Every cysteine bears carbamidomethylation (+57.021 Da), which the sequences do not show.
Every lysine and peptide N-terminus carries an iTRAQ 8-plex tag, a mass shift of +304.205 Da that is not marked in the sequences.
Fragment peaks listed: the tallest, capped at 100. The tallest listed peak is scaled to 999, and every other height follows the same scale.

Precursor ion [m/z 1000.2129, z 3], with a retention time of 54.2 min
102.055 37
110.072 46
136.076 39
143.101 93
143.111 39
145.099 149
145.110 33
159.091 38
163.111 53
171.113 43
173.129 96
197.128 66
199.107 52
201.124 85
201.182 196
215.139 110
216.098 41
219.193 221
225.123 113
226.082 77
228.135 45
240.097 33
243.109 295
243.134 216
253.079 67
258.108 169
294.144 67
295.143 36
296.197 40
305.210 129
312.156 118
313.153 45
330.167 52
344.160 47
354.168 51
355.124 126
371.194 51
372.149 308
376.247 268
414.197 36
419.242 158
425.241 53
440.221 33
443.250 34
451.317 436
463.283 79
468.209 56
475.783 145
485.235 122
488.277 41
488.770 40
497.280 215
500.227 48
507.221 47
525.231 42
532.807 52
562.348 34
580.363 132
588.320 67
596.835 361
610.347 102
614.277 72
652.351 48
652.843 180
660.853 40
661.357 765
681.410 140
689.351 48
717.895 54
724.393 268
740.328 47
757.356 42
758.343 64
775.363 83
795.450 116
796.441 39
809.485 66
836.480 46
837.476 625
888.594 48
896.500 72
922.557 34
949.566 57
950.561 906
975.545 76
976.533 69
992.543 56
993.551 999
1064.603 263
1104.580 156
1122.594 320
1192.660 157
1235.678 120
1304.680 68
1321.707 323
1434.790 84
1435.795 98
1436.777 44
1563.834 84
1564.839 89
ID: ASFNLINQEIELSIEPTNTEK - 99%
Modified residues: only the fixed ones; Chemical formula: C118[13C]14H216N32[15N]2O44; Matched intensity: 67%; Bond coverage: 19 of 20; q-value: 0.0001; Protein: Hemolymph clottable protein (C7M84_016267, A0A423SNP0); Position in protein: 1018-1038; Precursor neutral mass: 2997.617 Da; Cleavage: one end was not made by the enzyme
Peaks accounted for:
102.06: imm E
171.11: PT-28 internal
173.13: LS-28 internal
199.11: PT internal
201.12: LS internal
215.14: EI-28 internal
216.10: TN internal
225.12: EI-18 internal
228.14: NL internal
240.10: QE-18 internal
243.11: NQ internal
243.13: EI internal
258.11: QE internal
305.21: intact tag
312.16: ELS-18 internal
313.15: PTN internal
330.17: ELS internal
371.19: QEI internal
372.15: NQE internal
376.25: b1
414.20: PTNT internal
443.25: IELS internal
451.32: y1
463.28: b2
485.24: INQE internal
488.28: y6-18^2+
488.77: y6-17^2+
497.28: y6^2+
562.35: y2-18
580.36: y2
610.35: b3
681.41: y3
724.39: b4
795.45: y4
809.49: a5
837.48: b5
896.50: y5
950.56: b6
975.55: y6-18
976.53: y6-17
993.55: y6
1064.60: b7
1104.58: y7-18
1122.59: y7
1192.66: b8
1235.68: y8
1304.68: b9-17
1321.71: b9
1434.79: b10
1435.80: y10
1563.83: b11
1564.84: y11

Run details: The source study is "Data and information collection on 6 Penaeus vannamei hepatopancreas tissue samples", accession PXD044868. Sample species: Penaeus vannamei. Proteolysis: trypsin. MS used: Q Exactive HF.